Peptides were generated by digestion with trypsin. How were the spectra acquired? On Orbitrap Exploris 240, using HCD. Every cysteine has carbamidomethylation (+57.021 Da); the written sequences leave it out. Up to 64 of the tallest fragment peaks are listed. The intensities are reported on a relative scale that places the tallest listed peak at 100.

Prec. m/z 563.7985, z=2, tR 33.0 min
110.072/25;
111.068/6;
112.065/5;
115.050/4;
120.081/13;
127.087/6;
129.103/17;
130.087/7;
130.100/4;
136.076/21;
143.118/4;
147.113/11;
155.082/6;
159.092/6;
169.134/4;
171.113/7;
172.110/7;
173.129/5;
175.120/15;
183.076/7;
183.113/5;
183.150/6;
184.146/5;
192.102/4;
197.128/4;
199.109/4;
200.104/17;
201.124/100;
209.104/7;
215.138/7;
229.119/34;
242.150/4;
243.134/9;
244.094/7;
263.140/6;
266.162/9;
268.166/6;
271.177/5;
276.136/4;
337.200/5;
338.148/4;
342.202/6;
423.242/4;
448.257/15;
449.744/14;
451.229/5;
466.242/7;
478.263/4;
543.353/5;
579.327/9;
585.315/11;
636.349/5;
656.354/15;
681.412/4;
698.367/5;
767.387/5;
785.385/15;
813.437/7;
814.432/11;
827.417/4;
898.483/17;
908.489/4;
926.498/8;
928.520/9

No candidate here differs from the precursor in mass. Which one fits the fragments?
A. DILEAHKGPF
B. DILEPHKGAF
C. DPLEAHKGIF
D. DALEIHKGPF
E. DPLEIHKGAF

Option A, DILEAHKGPF. A count of matched b and y ions gives 8 for A, 6 for B, 0 for C, 3 for D and 0 for E.

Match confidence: 99%
Peak identities:
| m/z | ion |
|---|---|
| 110.072 | immonium H |
| 120.081 | immonium F |
| 127.087 | internal GP-28 |
| 155.082 | internal GP |
| 201.124 | a2 |
| 209.104 | internal AH |
| 215.138 | internal LE-28 |
| 229.119 | b2 |
| 243.134 | internal LE |
| 263.140 | y2 |
| 266.162 | internal HK |
| 337.200 | internal AHK |
| 338.148 | internal EAH |
| 342.202 | b3 |
| 448.257 | y4 |
| 449.744 | y8^2 |
| 451.229 | internal LEAH |
| 466.242 | internal EAHK |
| 585.315 | y5 |
| 656.354 | y6 |
| 767.387 | y7-18 |
| 898.483 | y8 |